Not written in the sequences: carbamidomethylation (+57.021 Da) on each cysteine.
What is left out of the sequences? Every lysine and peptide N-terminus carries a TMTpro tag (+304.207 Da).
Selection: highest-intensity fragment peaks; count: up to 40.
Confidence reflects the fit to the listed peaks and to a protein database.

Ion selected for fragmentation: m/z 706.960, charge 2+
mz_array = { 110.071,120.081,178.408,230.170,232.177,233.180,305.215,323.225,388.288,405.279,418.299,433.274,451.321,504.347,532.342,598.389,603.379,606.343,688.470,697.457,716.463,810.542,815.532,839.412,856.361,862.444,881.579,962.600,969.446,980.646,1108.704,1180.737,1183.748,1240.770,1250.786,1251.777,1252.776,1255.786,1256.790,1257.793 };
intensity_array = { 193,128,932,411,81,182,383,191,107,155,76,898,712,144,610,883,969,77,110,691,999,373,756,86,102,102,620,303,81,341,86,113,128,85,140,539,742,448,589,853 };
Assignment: QVAIVFK
Estimated confidence: 99%
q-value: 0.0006
Observed mass: 1411.905 Da
Annotation: 120.081 -> immonium F, 305.215 -> tag ion, 405.279 -> a1+, 433.274 -> b1+, 451.321 -> y1+, 504.347 -> a2+, 532.342 -> b2+, 598.389 -> y2+, 603.379 -> b3+, 688.470 -> a4+, 697.457 -> y3+, 716.463 -> b4+, 810.542 -> y4+, 815.532 -> b5+, 881.579 -> y5+, 962.600 -> b6+, 980.646 -> y6+

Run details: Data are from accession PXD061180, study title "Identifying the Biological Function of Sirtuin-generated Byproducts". The sample is from Homo sapiens. Sample details: strain: HCT116; material: cell lysate; extract: soluble fraction after 48-58 °C heat gradient; multiplexed treatments: water control, O-acetyl-ADP-ribose, ADP-ribose, nicotinamide, NAD, AMP (1 mM each). Digest: trypsin. Fragmentation was carried out by HCD, with Orbitrap Fusion Lumos as the instrument.